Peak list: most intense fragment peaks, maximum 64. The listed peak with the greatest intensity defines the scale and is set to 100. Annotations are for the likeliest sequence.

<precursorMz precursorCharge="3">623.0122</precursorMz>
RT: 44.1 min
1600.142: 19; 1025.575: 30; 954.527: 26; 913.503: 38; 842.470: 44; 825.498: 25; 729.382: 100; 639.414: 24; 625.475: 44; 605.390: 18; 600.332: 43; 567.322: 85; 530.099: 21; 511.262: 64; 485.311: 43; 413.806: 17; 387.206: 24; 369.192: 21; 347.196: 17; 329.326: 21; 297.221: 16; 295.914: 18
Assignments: 485.311 [y5]; 600.332 [y6]; 639.414 [b6]; 729.382 [y7]; 825.498 [b7]; 842.470 [y8]; 913.503 [y9]; 954.527 [b8]; 1025.575 [b9]
Proposed sequence: LLLEVAWEALEDAGLPK
Estimated probability: 90%
Modifications: none
Monoisotopic mass: 1866.0139 Da
Mass error: +0.5 ppm
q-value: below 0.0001
Precursor neutral mass: 1866.015 Da

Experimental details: The sample was prepared from Myxococcus xanthus. Sample conditions: material: cells; treatment: biotin 100 µM and cephalexin 35 µg/ml; time: 4 h; medium: 1% CTT liquid medium; extract: streptavidin enrichment of biotinylated proteins, on-bead tryptic digest. Cleavage enzyme: trypsin. Which instrument and fragmentation? Orbitrap Exploris 480 and HCD.